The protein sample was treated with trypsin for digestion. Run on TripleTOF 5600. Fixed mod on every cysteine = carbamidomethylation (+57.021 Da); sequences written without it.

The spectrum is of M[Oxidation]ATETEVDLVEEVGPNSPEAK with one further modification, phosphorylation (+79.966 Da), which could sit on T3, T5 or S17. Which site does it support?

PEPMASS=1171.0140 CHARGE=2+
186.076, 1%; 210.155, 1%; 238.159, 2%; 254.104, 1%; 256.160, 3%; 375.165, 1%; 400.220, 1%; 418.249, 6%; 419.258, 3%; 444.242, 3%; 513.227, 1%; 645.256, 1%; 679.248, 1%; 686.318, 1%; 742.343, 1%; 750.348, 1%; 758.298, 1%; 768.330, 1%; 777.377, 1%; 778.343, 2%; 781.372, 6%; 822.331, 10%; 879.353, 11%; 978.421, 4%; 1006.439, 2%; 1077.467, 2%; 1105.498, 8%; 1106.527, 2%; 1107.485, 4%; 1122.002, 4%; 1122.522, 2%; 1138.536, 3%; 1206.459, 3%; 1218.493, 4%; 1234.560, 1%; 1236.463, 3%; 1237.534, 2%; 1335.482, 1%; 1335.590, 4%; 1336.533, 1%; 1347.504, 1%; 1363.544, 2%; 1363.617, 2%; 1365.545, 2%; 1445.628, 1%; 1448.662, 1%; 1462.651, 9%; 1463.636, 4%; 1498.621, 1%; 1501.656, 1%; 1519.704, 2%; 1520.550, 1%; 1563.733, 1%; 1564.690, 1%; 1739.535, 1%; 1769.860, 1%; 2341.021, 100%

Placement on S17 fits y7+ at 822.331, y8+ at 879.353 and b13+ at 1462.651; placement on T5 does not. Checked against y7+ at 822.331, y8+ at 879.353 and b13+ at 1462.651: S17 fits, no fit for T3. S17 bears the modification, and the peptide is M[Oxidation]ATETEVDLVEEVGPNS[Phospho]PEAK.

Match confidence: very strong
Peak identities: y4+ = 444.242 | b6+ = 679.248 | b7+ = 778.343 | y8-H3PO4+ = 781.372 | y7+ = 822.331 | y8+ = 879.353 | y9+ = 978.421 | b9+ = 1006.439 | b10+ = 1105.498 | y10+ = 1107.485 | parent-H3PO4++ = 1122.002 | y11-H3PO4+ = 1138.536 | y11-H2O+ = 1218.493 | b11+ = 1234.560 | y12+ = 1335.590 | b12+ = 1363.617 | y13+ = 1448.662 | b13+ = 1462.651 | b14-H2O+ = 1501.656 | b14+ = 1519.704 | parent+ = 2341.021